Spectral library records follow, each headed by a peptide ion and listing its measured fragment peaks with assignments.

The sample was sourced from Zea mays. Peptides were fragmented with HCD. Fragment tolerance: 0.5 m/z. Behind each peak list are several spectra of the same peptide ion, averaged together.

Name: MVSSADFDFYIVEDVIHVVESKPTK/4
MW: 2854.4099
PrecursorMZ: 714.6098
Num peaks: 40
129.44 24
136.00 88 Imm-Y
147.10 16 y1
158.08 30
185.22 19
203.16 52 a2
228.21 15
231.11 15 b2
235.23 14
263.09 15
344.20 22
345.27 48 y3
361.17 19
465.31 14
512.81 17 y9^2+
536.17 14
556.47 15
560.41 19 y5
569.63 15 y10^2+
623.41 13
676.56 21 y12^2+
680.48 14
689.47 19 y6
693.48 17
732.13 18 y13-H2O^2+
741.30 55 y13^2+
788.53 37 y7
789.61 16 y7 isotope
790.70 100 y14^2+
791.63 20
792.57 17
847.22 68 y15^2+
853.45 19 b8
887.64 33 y8
928.80 36 y16^2+
1000.43 14 b9
1002.56 20
1024.72 50 y9
1025.71 19 y9 isotope
1137.79 25 y10
Estimated probability: 99%